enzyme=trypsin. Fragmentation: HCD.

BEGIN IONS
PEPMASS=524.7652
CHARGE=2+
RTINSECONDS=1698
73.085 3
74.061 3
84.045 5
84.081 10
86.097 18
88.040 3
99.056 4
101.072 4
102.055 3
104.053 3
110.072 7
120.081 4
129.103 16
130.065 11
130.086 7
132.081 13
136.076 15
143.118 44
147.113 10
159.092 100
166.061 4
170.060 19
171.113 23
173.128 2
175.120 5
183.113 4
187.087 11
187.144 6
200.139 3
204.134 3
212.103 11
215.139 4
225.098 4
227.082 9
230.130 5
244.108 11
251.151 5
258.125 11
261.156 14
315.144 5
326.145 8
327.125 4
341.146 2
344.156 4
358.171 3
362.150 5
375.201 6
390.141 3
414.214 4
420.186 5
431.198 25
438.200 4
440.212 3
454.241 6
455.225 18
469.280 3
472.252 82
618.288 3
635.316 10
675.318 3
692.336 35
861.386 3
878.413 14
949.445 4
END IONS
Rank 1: VAWGYPNNK
How sure: very high
Runners-up: nothing close
Elemental formula: C49H69N13O13 | Monoisotopic mass: 1047.5138 Da | Backbone bonds with an ion: 8 of 8 | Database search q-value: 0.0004 | Measured neutral mass: 1047.516 Da | Termini: one end was not made by the enzyme
Assignments: imm K-NH3 at 84.081; y1-H2O at 129.103; y1-NH3 at 130.086; imm Y at 136.076; a2 at 143.118; y1 at 147.113; imm W at 159.092; b2 at 171.113; int(PN) at 212.103; int(AW-CO) at 230.130; int(WG) at 244.108; int(AW) at 258.125; y2 at 261.156; int(AWG) at 315.144; int(PNN) at 326.145; y3-NH3 at 358.171; y3 at 375.201; b4 at 414.214; y7-NH3^2+ at 431.198; y4-H2O at 454.241; y4-NH3 at 455.225; y4 at 472.252; y5-NH3 at 618.288; y5 at 635.316; y6 at 692.336; y7-NH3 at 861.386; y7 at 878.413; y8 at 949.445